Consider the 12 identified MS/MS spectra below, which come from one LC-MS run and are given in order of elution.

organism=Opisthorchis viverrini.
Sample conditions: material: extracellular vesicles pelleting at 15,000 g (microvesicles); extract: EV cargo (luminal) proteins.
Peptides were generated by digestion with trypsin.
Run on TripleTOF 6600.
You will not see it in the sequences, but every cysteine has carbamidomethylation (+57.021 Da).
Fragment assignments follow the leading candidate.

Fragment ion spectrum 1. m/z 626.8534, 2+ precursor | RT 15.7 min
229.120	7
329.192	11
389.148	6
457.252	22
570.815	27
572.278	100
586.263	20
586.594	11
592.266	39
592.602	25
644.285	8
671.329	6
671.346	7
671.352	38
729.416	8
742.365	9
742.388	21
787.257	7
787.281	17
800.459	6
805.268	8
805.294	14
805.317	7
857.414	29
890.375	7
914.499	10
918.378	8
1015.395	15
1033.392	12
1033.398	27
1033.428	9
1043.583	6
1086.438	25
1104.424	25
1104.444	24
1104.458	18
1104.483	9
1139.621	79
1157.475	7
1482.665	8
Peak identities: 729.416 -> y7, 800.459 -> y8 +A, 914.499 -> y9 +N, 1139.621 -> y11 +PQ
Peptide: IPQNAVQAGVQK (very likely)
Modifications: none
Elemental formula: C54H93N17O17
Mass error: -1.0 ppm
Order not fixed by the main ion series: P2-Q3, V6-K12

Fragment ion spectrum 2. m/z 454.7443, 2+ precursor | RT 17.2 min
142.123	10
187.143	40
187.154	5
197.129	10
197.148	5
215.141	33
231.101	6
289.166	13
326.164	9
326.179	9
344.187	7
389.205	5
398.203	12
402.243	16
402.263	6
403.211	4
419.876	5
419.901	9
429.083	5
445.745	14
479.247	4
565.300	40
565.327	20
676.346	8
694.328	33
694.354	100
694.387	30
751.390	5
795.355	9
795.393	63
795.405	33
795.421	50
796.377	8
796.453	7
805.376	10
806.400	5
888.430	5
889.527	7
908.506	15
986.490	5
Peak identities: 289.166 -> y2 +NR, 402.243 -> y3 +L, 565.300 -> y4 +Y, 694.354 -> y5 +E, 795.405 -> y6 +T, 398.203 -> y6++, 215.141 -> b2 +IT, 344.187 -> b3 +E, 676.346 -> y5-H2O, 389.205 -> y6-H2O++, 197.129 -> b2-H2O, 187.143 -> a2, 445.745 -> parent-H2O++, 231.101 -> internal TE
Peptide: ITEYLNR (near certain)
Modifications: none
Elemental formula: C40H65N11O13
Mass error: -2.5 ppm
Order not fixed by the main ion series: N6-R7

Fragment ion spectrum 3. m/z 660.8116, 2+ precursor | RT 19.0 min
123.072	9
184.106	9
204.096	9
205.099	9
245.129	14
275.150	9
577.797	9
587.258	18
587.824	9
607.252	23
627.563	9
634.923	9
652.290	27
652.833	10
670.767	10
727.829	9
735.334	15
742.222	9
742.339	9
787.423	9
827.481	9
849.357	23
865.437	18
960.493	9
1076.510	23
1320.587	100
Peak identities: 607.252 -> y5, 735.334 -> y6 +Q, 849.357 -> y7 +N, 1076.510 -> y9 +NI, 245.129 -> b2 +FP, 652.290 -> parent-NH3++
Peptide: FPNINQTGNCR (very likely)
Modifications: only the fixed ones
Elemental formula: C54H85N19O18S
Mass error: +3.5 ppm
Order not fixed by the main ion series: F1-P2, N3-I4, T7-R11

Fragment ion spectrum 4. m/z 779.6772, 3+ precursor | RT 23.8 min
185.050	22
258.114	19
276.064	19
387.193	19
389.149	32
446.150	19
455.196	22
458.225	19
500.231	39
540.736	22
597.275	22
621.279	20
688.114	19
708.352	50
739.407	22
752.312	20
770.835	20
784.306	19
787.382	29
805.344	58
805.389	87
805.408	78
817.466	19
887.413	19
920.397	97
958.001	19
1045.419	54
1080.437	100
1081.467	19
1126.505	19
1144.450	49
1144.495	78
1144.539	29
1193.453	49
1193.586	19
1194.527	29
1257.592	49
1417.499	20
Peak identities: 387.193 -> y3 +PDR, 805.389 -> y7, 920.397 -> y8 +D, 1080.437 -> y9 +C, 597.275 -> y10++ +I, 500.231 -> b5, 1045.419 -> b10, 1144.495 -> b11 +V, 1257.592 -> b12 +I, 787.382 -> y7-H2O, 1126.505 -> b11-H2O, 276.064 -> internal CD, 389.149 -> internal ICD
Peptide: AEGEIAQCDAVICDPSYAPDR (very likely)
Modifications: only the fixed ones
Elemental formula: C96H149N27O37S2
Mass error: +2.1 ppm
Order not fixed by the main ion series: A1-I5, A6-A10, P15-A18, P19-R21

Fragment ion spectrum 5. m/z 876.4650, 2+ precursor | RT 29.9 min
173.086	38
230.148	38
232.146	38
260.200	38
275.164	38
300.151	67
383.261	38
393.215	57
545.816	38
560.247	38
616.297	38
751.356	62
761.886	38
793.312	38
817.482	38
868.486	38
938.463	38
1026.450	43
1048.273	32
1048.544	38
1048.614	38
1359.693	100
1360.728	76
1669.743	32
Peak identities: 1048.544 -> y9, 1359.693 -> y12 +PTL, 761.886 -> y13++ +Y, 230.148 -> b2 +TK, 393.215 -> b3 +Y, 817.482 -> b7
Peptide: TKYPTLLALESEVCK (very likely)
Modifications: only the fixed ones
Elemental formula: C78H130N18O25S
Mass error: -1.2 ppm
Order not fixed by the main ion series: T1-K2, P4-L6, A8-K15

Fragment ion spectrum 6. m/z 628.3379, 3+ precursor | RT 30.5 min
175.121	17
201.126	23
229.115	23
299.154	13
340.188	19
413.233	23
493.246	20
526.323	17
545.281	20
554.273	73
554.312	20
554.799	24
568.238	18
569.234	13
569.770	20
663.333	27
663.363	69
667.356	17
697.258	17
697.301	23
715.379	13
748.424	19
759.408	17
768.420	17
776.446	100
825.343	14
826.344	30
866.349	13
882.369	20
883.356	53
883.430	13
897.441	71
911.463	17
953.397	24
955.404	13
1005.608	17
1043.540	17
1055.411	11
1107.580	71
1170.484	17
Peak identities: 175.121 -> y1 +R, 897.441 -> y7, 1107.580 -> y9 +PL, 663.363 -> b6, 776.446 -> b7 +I, 340.188 -> internal PLE
Peptide: HINQIGIPLETLSEYR (very likely)
Modifications: none
Elemental formula: C84H135N23O26
Mass error: -1.6 ppm
Order not fixed by the main ion series: H1-G6, P8-L9, E10-Y15

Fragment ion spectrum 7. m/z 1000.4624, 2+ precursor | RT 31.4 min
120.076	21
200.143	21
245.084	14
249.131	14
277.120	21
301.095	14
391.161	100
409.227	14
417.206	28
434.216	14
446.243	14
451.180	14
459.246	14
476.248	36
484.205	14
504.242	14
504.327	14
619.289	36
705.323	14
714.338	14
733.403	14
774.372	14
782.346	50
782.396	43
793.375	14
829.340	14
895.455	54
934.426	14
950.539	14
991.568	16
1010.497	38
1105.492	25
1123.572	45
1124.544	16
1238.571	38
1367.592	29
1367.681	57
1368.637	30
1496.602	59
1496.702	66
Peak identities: 434.216 -> y3 +CVR, 619.289 -> y5 +GQ, 782.346 -> y6 +Y, 895.455 -> y7 +I, 1123.572 -> y9 +LD, 1238.571 -> y10 +D, 277.120 -> b2 +FE, 391.161 -> b3 +N, 504.242 -> b4 +I, 476.248 -> a4
Peptide: FENIEEDLDIYGQCVR (near certain)
Modifications: only the fixed ones
Elemental formula: C86H130N22O31S
Mass error: +5.5 ppm
Order not fixed by the main ion series: F1-E2, L8-D9, G12-Q13, C14-R16

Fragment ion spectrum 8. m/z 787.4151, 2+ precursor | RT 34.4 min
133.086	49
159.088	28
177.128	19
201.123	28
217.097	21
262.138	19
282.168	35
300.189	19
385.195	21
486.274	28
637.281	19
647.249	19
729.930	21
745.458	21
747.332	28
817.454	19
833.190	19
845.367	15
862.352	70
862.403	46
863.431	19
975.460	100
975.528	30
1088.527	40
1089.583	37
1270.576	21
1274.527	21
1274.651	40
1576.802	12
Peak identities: 862.403 -> y8, 975.460 -> y9 +L, 1274.651 -> y11 +WI, 201.123 -> b2 +LS, 300.189 -> b3 +V, 486.274 -> b4 +W, 845.367 -> y8-NH3
Peptide: LSVWILDGDAIESR (very likely)
Modifications: none
Elemental formula: C70H112N18O23
Mass error: +0.6 ppm
Order not fixed by the main ion series: L1-S2, D7-R14

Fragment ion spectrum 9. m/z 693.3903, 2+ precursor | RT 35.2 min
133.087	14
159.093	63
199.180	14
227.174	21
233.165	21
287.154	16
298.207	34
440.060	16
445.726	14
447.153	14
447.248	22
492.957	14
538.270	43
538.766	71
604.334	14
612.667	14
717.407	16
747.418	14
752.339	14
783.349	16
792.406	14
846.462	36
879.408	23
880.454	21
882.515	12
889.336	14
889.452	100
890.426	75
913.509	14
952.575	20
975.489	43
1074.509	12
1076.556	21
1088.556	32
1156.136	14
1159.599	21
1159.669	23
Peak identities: 604.334 -> y5, 717.407 -> y6 +L, 846.462 -> y7 +E, 975.489 -> y8 +E, 1088.556 -> y9 +L, 1159.599 -> y10 +A, 227.174 -> b2 +LL, 298.207 -> b3 +A, 952.575 -> b9, 199.180 -> a2
Peptide: LLALEELGLVCR (near certain)
Modifications: only the fixed ones
Elemental formula: C61H108N16O18S
Mass error: -6.3 ppm
Order not fixed by the main ion series: G8-L9, V10-R12

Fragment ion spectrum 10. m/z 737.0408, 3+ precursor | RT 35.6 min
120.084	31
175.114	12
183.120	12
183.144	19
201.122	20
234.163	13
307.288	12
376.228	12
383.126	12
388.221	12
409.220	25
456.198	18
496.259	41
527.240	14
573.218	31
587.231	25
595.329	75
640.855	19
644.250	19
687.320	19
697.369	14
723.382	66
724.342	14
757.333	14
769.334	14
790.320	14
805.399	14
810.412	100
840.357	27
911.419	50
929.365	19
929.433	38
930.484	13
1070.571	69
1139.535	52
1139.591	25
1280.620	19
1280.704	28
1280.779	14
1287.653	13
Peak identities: 409.220 -> y3 +AYR, 496.259 -> y4 +S, 595.329 -> y5 +V, 723.382 -> y6 +Q, 810.412 -> y7 +S, 1070.571 -> y9 +FL, 1280.704 -> y11 +PI, 640.855 -> y11++, 573.218 -> b6, 757.333 -> b8 +IA, 929.433 -> b10 +TA, 911.419 -> b10-H2O, 120.084 -> imm(F)
Peptide: VGDDDAIATAPIFLSQVSAYR (very likely)
Modifications: none
Elemental formula: C98H153N25O33
Mass error: -2.6 ppm
Order not fixed by the main ion series: V1-A6, I7-A8, T9-A10, P11-I12, F13-L14, A19-R21

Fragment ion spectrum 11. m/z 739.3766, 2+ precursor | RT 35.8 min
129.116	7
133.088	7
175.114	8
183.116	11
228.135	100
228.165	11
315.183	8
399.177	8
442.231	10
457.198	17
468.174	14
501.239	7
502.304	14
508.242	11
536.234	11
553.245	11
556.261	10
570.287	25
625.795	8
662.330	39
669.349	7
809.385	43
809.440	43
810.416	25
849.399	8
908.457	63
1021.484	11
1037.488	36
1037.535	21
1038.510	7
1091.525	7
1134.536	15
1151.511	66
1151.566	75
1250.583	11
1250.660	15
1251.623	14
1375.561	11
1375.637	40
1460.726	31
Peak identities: 502.304 -> y4, 662.330 -> y5 +C, 809.385 -> y6 +F, 908.457 -> y7 +V, 1037.488 -> y8 +E, 1151.566 -> y9 +N, 228.135 -> b2 +IN, 570.287 -> b5 +VNE, 669.349 -> b6 +V, 1134.536 -> y9-NH3, 442.231 -> internal VNEV
Peptide: INVNEVFCDLVR (near certain)
Modifications: only the fixed ones
Elemental formula: C64H104N18O20S
Mass error: -0.6 ppm
Order not fixed by the main ion series: I1-N2, D9-R12

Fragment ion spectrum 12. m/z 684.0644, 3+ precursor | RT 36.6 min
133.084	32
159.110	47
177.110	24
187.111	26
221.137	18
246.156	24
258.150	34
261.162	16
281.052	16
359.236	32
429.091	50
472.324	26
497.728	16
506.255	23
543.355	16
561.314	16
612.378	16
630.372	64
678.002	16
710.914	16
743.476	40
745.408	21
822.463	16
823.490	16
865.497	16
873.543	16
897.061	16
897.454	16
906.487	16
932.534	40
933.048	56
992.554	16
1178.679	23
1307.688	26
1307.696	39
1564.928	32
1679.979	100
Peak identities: 246.156 -> y2 +AR, 359.236 -> y3 +I, 472.324 -> y4 +I, 543.355 -> y5 +A, 743.476 -> y7 +LS, 1564.928 -> y15, 1679.979 -> y16 +D, 932.534 -> y18++ +AL, 187.111 -> b2 +SV, 258.150 -> b3 +A, 1178.679 -> b12, 1307.696 -> b13 +E, 710.914 -> b14++ +L, 612.378 -> y6-H2O, 745.408 -> b15-H2O++, 159.110 -> a2
Peptide: SVALDSGPKPLIELSAIIAR (near certain)
Modifications: none
Elemental formula: C92H160N24O28
Mass error: -5.9 ppm
Order not fixed by the main ion series: S1-V2, S6-I12, A19-R20